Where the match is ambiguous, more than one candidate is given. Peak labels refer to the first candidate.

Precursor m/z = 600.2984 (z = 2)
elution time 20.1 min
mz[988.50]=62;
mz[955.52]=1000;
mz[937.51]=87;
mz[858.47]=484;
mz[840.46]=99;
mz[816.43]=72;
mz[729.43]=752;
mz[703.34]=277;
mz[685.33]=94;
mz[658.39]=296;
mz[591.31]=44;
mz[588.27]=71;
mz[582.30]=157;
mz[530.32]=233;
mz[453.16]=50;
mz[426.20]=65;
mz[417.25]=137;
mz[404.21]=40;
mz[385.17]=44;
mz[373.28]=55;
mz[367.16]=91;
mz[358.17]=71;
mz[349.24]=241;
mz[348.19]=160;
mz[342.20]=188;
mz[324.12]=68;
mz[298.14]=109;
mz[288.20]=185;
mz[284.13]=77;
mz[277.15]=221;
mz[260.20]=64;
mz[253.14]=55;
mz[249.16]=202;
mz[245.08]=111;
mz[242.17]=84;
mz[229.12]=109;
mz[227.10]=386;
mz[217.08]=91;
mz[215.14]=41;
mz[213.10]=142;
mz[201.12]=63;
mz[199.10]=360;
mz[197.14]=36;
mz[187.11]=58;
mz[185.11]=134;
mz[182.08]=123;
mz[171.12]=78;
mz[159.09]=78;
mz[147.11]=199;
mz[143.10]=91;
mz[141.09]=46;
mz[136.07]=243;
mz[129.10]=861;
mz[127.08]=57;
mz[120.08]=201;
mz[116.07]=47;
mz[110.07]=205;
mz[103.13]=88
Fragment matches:
- 217.08: a2
- 245.08: b2
- 288.20: y2
- 298.14: PEA internal
- 324.12: b3-H2O
- 417.25: y3
- 426.20: PEAQ internal
- 453.16: b4-H2O
- 658.39: y5
- 729.43: y6
- 840.46: y7-H2O
- 858.47: y7
- 937.51: y8-H2O
- 955.52: y8
Possible sequences:
1. EDPEAQIELR 0.99
PTMs: none; Precursor error: -0.6 ppm; Share of listed intensity explained: 36%; Bond coverage: 6 of 9; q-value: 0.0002; Measured neutral mass: 1198.582 Da; Order taken from the database: E1-D2, Q6-I7, L9-R10

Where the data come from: Enzyme: trypsin.